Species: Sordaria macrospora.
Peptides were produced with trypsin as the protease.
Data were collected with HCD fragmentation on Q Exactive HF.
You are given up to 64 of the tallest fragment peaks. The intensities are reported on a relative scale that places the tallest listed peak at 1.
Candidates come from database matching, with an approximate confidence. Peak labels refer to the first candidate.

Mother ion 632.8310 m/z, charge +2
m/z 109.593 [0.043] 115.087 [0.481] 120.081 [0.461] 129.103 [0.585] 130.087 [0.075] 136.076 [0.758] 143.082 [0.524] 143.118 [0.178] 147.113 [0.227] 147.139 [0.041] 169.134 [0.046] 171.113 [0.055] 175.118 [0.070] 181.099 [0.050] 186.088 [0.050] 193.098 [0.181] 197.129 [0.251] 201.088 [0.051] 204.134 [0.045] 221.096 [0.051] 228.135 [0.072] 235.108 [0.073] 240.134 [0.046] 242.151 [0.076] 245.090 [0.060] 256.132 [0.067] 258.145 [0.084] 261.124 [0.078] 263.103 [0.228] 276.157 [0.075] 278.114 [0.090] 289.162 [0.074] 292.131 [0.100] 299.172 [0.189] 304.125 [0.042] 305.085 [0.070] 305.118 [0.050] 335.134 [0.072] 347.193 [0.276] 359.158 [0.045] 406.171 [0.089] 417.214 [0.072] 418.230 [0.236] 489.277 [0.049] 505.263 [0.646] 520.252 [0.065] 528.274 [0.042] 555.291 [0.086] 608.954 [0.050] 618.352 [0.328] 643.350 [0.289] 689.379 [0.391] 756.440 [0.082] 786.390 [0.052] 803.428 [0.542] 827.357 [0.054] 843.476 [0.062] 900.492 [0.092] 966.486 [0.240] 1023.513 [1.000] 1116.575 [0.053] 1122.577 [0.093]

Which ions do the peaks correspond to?
147.11 y1
276.16 y2
347.19 y3
418.23 y4
505.26 y5
618.35 y6
689.38 y7
803.43 y8
966.49 y9
1023.51 y10
1122.58 y11
143.08 b2
242.15 b3
299.17 b4
129.10 y1-H2O
130.09 y1-NH3
258.15 y2-H2O
115.09 a2
143.12 int. AV-CO
171.11 int. AV
186.09 int. NA
201.09 int. AE
228.14 int. AVG
278.11 int. YN
335.13 int. GYN
359.16 int. SAAE
406.17 int. GYNA
136.08 imm(Y)

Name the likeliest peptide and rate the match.
AAVGYNALSAAEK, probability 0.99

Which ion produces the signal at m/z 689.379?
m/z 689.379, ion y7, the last 7 residues (ALSAAEK), charge 1+.